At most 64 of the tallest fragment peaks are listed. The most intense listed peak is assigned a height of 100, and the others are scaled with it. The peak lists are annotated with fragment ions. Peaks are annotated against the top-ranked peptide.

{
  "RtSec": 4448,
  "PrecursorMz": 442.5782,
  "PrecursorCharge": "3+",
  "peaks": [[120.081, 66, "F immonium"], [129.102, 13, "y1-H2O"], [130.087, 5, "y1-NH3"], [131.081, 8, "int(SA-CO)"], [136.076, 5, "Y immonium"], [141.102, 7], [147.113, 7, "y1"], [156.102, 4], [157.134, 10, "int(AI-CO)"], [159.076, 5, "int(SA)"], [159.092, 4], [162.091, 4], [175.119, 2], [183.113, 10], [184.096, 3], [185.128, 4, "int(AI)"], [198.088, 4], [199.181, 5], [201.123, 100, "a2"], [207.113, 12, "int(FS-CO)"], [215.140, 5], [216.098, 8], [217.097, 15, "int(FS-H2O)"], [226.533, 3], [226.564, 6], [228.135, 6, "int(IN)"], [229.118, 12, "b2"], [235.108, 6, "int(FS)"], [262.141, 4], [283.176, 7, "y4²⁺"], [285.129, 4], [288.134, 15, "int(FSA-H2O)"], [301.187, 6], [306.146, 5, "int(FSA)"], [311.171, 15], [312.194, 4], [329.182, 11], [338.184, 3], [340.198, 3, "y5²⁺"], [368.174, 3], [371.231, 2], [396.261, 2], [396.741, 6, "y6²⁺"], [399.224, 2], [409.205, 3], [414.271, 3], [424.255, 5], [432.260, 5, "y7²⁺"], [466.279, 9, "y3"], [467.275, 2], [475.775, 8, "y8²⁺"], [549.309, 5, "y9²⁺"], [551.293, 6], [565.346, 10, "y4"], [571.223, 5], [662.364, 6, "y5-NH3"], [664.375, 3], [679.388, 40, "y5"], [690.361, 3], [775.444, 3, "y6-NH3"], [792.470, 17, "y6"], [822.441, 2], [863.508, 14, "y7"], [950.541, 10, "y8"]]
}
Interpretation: DLFSAINVYRK, high, 99%
PTMs: none
Elemental formula: C61H96N16O17
Monoisotopic mass: 1324.7139 Da
Precursor error: -0.9 ppm
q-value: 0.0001
From protein: Glycosyltransferase (Ferpe_0502, H9UAU7)
Measured neutral mass: 1324.713 Da

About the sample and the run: Source organism: Fervidobacterium pennivorans DSM 9078. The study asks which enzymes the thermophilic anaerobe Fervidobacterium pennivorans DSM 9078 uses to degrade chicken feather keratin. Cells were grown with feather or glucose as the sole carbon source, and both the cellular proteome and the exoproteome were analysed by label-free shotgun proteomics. Sample details: strain: DSM 9078; genome: CP003260. The peptides result from digestion with trypsin. Measurements were performed with Orbitrap Exploris 480 as the instrument.